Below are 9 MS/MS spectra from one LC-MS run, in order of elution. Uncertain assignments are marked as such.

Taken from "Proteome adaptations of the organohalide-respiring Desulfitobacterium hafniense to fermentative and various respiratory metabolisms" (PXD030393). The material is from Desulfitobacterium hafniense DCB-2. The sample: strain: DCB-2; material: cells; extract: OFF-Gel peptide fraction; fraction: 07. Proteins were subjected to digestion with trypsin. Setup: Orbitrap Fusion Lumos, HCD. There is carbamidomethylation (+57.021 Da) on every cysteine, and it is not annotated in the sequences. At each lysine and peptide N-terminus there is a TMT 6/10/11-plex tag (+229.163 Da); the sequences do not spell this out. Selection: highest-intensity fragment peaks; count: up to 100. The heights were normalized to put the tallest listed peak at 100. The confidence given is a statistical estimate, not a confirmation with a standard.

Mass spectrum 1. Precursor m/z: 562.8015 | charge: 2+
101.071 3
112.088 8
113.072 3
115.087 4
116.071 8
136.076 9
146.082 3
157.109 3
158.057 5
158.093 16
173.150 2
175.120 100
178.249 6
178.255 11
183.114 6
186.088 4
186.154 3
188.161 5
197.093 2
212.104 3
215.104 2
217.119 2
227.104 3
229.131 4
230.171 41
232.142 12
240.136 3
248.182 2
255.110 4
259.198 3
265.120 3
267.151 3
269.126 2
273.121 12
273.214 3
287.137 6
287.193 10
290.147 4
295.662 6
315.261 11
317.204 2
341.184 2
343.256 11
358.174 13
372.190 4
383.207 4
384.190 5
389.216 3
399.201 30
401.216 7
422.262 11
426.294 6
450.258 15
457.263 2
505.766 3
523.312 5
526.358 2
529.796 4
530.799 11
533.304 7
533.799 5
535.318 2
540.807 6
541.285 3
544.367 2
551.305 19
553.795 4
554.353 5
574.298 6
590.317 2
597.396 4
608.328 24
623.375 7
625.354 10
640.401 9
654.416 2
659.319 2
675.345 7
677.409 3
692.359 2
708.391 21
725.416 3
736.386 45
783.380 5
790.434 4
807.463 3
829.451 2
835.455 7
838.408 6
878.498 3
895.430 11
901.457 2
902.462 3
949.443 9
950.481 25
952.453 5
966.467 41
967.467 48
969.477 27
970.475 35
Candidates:
#1 GYTGQVDR (0.99)
Matched intensity: 46%
Protein match: Type III pantothenate kinase (coaX, B8FZE5)
Species: Desulfitobacterium hafniense
Ions assigned:
- 101.071: immonium Q
- 112.088: immonium R-NH3
- 136.076: immonium Y
- 157.109: y1-H2O
- 158.093: y1-NH3
- 175.120: y1
- 230.171: tag ion
- 259.198: a1
- 269.126: TGQ-H2O internal
- 273.121: y2-NH3
- 287.137: TGQ internal
- 287.193: b1
- 290.147: y2
- 372.190: y3-NH3
- 389.216: y3
- 422.262: a2
- 450.258: b2
- 523.312: a3
- 551.305: b3
- 553.795: precursor-H2O 2+
- 574.298: y5
- 590.317: b4-H2O
- 608.328: b4
- 675.345: y6
- 708.391: a5
- 736.386: b5
- 807.463: a6
- 835.455: b6
- 838.408: y7
- 950.481: b7

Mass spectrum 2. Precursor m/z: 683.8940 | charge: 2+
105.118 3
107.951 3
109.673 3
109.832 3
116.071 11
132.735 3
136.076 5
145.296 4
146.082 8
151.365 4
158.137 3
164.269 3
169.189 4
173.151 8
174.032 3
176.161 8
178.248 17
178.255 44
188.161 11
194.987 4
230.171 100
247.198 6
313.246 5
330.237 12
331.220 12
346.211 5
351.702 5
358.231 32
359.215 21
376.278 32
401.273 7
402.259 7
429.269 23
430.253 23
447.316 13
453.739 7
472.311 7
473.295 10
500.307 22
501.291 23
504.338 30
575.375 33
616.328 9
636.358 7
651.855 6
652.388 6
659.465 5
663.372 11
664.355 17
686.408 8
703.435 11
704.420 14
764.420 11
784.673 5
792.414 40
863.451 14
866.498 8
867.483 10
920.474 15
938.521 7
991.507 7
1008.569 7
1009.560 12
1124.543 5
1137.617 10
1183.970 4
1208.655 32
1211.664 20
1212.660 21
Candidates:
#1 QAAYQ(+0.98)AGAK (0.90)
Matched intensity: 50%
Protein match: Cell shape-determining protein MreB (mreB, B8FZ06)
Species: Desulfitobacterium hafniense
Ions assigned:
- 136.076: immonium Y
- 230.171: tag ion
- 330.237: a1
- 358.231: b1
- 376.278: y1
- 401.273: a2
- 429.269: b2
- 447.316: y2
- 472.311: a3
- 500.307: b3
- 504.338: y3
- 575.375: y4
- 663.372: b4
- 704.420: y5
- 764.420: a5
- 792.414: b5
- 863.451: b6
- 867.483: y6
- 920.474: b7
- 938.521: y7
- 991.507: b8
- 1009.560: y8

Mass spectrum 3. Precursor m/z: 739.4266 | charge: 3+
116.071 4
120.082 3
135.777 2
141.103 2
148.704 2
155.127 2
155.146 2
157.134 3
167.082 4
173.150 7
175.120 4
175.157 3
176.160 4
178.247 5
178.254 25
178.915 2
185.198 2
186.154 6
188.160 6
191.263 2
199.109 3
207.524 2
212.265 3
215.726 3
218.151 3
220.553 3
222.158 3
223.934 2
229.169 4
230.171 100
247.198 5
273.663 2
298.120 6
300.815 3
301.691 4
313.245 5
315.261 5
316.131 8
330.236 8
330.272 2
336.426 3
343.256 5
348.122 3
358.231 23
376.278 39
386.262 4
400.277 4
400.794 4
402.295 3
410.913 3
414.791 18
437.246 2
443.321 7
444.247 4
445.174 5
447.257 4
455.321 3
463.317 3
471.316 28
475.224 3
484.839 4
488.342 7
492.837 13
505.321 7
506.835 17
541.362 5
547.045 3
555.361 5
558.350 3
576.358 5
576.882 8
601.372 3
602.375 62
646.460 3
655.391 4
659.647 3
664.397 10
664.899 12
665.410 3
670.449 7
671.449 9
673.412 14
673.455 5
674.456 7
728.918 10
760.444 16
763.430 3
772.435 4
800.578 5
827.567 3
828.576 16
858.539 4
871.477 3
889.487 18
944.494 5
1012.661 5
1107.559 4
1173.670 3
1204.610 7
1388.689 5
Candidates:
#1 QLKPSPW(+31.99)ESAPEK (0.90)
Matched intensity: 62%
Protein match: 4-hydroxy-3-methylbut-2-enyl diphosphate reductase (ispH, B8G2Q3)
Species: Desulfitobacterium hafniense
Ions assigned:
- 230.171: tag ion
- 301.691: y3 2+
- 316.131: PW(+31.99) internal
- 330.236: a1
- 348.122: W(+31.99)E internal
- 358.231: b1
- 376.278: y1
- 414.791: b3 2+
- 443.321: a2
- 445.174: PW(+31.99)E internal
- 455.321: KP internal
- 463.317: b4 2+
- 471.316: b2
- 505.321: y2
- 506.835: b5 2+
- 555.361: b6 2+
- 602.375: y3
- 664.397: b7 2+
- 664.899: b7 2+ iso1
- 673.412: y4
- 728.918: b8 2+
- 760.444: y5
- 763.430: b9-H2O 2+
- 772.435: b9 2+
- 800.578: a3
- 828.576: b3
- 871.477: y6-H2O
- 889.487: y6
- 1012.661: b5
- 1107.559: y7
- 1204.610: y8
- 1388.689: y10

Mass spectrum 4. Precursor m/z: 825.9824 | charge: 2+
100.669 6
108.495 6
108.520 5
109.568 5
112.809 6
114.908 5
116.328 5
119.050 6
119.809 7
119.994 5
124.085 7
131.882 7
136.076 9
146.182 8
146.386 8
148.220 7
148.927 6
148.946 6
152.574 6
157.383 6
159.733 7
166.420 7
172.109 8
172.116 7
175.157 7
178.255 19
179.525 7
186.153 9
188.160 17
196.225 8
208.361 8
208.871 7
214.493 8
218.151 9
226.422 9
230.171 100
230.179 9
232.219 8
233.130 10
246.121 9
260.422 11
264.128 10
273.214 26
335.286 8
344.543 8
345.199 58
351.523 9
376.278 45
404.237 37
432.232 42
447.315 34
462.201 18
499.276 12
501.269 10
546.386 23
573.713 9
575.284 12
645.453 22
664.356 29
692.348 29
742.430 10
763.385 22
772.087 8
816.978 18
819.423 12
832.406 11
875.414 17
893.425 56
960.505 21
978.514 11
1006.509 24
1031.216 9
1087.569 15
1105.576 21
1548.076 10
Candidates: unidentified

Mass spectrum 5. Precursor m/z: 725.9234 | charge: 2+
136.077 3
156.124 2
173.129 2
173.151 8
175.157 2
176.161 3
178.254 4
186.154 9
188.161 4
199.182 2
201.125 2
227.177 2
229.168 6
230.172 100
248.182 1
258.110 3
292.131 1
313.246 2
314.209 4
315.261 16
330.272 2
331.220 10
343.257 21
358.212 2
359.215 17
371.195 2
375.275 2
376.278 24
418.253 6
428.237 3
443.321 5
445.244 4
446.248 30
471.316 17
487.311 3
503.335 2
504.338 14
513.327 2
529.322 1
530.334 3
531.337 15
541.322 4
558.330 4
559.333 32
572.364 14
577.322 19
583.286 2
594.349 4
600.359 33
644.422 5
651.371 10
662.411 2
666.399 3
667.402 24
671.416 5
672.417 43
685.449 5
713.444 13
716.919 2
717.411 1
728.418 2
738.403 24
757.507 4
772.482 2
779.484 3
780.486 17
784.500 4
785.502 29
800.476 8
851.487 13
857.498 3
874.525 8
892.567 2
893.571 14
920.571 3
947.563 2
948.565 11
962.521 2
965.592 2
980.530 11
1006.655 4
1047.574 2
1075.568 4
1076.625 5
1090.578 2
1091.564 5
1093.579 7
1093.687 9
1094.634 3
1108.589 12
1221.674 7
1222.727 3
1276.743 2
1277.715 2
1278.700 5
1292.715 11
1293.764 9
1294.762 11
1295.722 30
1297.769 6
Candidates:
#1 LQEISGW(+31.99)K (0.90)
Matched intensity: 42%
Protein match: CO dehydrogenase/acetyl-CoA synthase delta subunit, TIM barrel (Dhaf_2796, B8FXA1)
Species: Desulfitobacterium hafniense
Ions assigned:
- 230.172: tag ion
- 315.261: a1
- 343.257: b1
- 371.195: QEI internal
- 376.278: y1
- 443.321: a2
- 471.316: b2
- 572.364: a3
- 577.322: y2-NH3
- 594.349: y2
- 600.359: b3
- 651.371: y3
- 685.449: a4
- 713.444: b4
- 716.919: precursor-H2O 2+
- 717.411: precursor-NH3 2+
- 738.403: y4
- 772.482: a5
- 800.476: b5
- 851.487: y5
- 857.498: b6
- 962.521: y6-H2O
- 980.530: y6
- 1047.574: a7
- 1075.568: b7
- 1090.578: y7-H2O
- 1091.564: y7-NH3
- 1108.589: y7

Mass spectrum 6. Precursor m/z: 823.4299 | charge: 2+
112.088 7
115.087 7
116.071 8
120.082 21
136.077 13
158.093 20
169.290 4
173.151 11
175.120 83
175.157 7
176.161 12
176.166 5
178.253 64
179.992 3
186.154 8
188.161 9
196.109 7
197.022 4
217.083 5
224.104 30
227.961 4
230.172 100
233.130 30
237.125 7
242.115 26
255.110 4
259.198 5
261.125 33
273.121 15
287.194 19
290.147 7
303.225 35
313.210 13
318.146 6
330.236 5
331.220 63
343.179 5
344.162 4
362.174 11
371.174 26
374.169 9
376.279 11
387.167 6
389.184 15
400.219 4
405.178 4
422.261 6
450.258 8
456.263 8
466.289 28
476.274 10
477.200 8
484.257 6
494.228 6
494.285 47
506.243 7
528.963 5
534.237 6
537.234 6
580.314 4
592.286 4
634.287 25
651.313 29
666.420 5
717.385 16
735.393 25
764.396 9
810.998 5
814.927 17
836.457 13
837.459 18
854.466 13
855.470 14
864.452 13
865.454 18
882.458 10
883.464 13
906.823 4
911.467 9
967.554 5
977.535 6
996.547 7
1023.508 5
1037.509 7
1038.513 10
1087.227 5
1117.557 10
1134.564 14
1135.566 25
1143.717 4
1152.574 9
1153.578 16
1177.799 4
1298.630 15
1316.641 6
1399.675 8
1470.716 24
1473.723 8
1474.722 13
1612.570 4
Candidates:
#1 TYP(+15.99)QFIPYTDR (0.70)
Ions assigned:
- 112.088: immonium R-NH3
- 120.082: immonium F
- 136.077: immonium Y
- 158.093: y1-NH3
- 175.120: y1
- 230.172: tag ion
- 273.121: y2-NH3
- 290.147: y2
- 303.225: a1
- 331.220: b1
- 344.162: PYT-H2O internal
- 362.174: PYT internal
- 374.169: y3-NH3
- 389.184: P(+15.99)QF internal
- 405.178: YP(+15.99)Q internal
- 466.289: a2
- 476.274: b2-H2O
- 477.200: PYTD internal
- 494.285: b2
- 537.234: y4-NH3
- 634.287: y5-NH3
- 651.313: y5
- 717.385: b4-H2O
- 735.393: b4
- 764.396: y6
- 854.466: a5
- 864.452: b5-H2O
- 882.458: b5
- 911.467: y7
- 977.535: b6-H2O
- 1134.564: y9-H2O
- 1152.574: y9

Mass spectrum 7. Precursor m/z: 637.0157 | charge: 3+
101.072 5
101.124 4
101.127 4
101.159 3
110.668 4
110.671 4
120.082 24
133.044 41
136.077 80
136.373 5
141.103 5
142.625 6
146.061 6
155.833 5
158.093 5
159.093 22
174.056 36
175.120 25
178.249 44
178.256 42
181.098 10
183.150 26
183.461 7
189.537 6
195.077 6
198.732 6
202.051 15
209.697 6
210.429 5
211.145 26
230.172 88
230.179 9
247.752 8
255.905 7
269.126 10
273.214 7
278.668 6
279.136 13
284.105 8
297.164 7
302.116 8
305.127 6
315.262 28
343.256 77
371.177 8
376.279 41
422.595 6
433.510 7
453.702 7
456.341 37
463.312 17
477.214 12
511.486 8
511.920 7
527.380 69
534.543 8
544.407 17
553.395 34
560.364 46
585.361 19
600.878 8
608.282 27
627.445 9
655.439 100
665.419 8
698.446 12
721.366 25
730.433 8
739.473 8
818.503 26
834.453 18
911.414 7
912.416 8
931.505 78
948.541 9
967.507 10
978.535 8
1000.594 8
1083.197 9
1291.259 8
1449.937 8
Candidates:
#1 IIAQYCPLINW(+3.99)ER (0.90)
Matched intensity: 56%
Protein match: Transcriptional regulator, AsnC family (Dhaf_2404, B8FTJ8)
Species: Desulfitobacterium hafniense
Ions assigned:
- 101.072: immonium Q
- 133.044: immonium C(cam)
- 136.077: immonium Y
- 158.093: y1-NH3
- 159.093: immonium W
- 175.120: y1
- 183.150: PL-CO internal
- 211.145: PL internal
- 230.172: tag ion
- 305.127: NW(+3.99) internal
- 315.262: a1
- 343.256: b1
- 371.177: CPL internal
- 456.341: b2
- 477.214: y3-NH3
- 527.380: b3
- 608.282: y4
- 627.445: a4
- 655.439: b4
- 721.366: y5
- 818.503: b5
- 834.453: y6
- 931.505: y7
- 978.535: b6

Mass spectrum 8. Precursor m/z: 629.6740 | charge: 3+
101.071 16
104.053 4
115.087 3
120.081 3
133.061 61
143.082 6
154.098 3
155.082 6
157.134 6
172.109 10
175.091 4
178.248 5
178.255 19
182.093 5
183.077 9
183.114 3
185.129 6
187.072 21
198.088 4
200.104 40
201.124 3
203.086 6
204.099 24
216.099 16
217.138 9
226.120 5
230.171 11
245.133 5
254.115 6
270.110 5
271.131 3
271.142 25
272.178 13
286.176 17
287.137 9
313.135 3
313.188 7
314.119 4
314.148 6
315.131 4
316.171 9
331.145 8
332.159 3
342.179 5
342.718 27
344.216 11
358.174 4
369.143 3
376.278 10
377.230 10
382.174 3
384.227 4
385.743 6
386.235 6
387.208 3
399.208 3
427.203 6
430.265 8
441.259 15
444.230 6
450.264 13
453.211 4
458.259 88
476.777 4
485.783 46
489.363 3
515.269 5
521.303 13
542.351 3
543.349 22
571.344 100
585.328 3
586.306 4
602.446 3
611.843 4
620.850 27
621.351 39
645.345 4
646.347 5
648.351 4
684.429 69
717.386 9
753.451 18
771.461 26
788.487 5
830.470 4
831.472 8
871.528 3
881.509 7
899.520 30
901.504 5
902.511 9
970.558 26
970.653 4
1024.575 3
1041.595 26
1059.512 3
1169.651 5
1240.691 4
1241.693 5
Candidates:
#1 NNILSQAAQAMLAQAN (0.99)
Matched intensity: 66%
Protein match: Flagellin (Dhaf_4189, B8FTV4)
Species: Desulfitobacterium hafniense
Ions assigned:
- 101.071: immonium Q
- 104.053: immonium M
- 115.087: AA-CO internal
- 133.061: y1
- 143.082: AA internal
- 157.134: LA-CO internal
- 172.109: QA-CO internal
- 175.091: AM-CO internal
- 183.114: LS-H2O internal
- 185.129: LA internal
- 187.072: y2-NH3
- 198.088: SQ-H2O internal
- 200.104: QA internal
- 201.124: LS internal
- 203.086: AM internal
- 204.099: y2
- 216.099: SQ internal
- 217.138: ML-CO internal
- 230.171: tag ion
- 245.133: ML internal
- 271.142: QAA internal
- 287.137: SQA internal
- 313.188: LAQ internal
- 314.148: y3-H2O
- 315.131: y3-NH3
- 316.171: AML internal
- 331.145: QAM internal
- 332.159: y3
- 342.179: AAQA internal
- 344.216: b1
- 358.174: SQAA internal
- 384.227: LAQA internal
- 387.208: AMLA internal
- 430.265: a2
- 444.230: QAML internal
- 458.259: b2
- 515.269: y15 3+
- 543.349: a3
- 571.344: b3
- 684.429: b4
- 753.451: b5-H2O
- 771.461: b5
- 871.528: a6
- 881.509: b6-H2O
- 899.520: b6
- 970.558: b7
- 1024.575: b8-NH3
- 1041.595: b8
- 1169.651: b9
- 1240.691: b10
- 1241.693: b10 iso1

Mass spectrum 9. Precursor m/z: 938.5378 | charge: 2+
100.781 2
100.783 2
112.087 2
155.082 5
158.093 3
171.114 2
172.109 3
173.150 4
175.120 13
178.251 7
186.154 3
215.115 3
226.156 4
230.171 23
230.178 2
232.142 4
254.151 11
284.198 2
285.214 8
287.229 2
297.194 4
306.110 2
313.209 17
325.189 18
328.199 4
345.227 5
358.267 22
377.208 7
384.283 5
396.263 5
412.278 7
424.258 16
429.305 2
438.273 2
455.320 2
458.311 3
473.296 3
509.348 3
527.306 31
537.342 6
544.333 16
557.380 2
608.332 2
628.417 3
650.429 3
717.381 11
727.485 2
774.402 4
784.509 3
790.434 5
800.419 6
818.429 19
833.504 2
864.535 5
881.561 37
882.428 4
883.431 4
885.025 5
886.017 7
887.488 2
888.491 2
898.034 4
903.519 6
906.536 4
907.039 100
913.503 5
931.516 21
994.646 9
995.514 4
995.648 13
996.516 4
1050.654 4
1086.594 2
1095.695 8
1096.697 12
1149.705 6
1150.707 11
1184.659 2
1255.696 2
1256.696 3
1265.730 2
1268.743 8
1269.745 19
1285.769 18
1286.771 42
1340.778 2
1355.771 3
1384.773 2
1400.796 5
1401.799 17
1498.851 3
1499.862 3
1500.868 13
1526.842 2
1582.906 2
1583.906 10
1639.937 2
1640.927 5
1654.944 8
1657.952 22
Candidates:
#1 M(+15.99)VDW(+3.99)TIPGVAVILGR (0.90)
Matched intensity: 35%
Protein match: CO-methylating acetyl-CoA synthase (Dhaf_2797, B8FXA2)
Species: Desulfitobacterium hafniense
Ions assigned:
- 112.087: immonium R-NH3
- 158.093: y1-NH3
- 175.120: y1
- 215.115: y2-NH3
- 230.171: tag ion
- 232.142: y2
- 328.199: y3-NH3
- 345.227: y3
- 377.208: b1
- 412.278: b2-CH4SO
- 458.311: y4
- 527.306: b3-CH4SO
- 557.380: y5
- 628.417: y6
- 717.381: b4-CH4SO
- 727.485: y7
- 784.509: y8
- 818.429: b5-CH4SO
- 864.535: y9-NH3
- 881.561: y9
- 882.428: b5
- 883.431: b5 iso1
- 906.536: precursor-CH4SO 2+
- 931.516: b6-CH4SO
- 994.646: y10
- 995.514: b6
- 996.516: b6 iso1
- 1095.695: y11
- 1184.659: b9-CH4SO
- 1255.696: b10-CH4SO
- 1256.696: b10-CH4SO iso1
- 1268.743: y12-NH3
- 1285.769: y12
- 1400.796: y13
- 1499.862: y14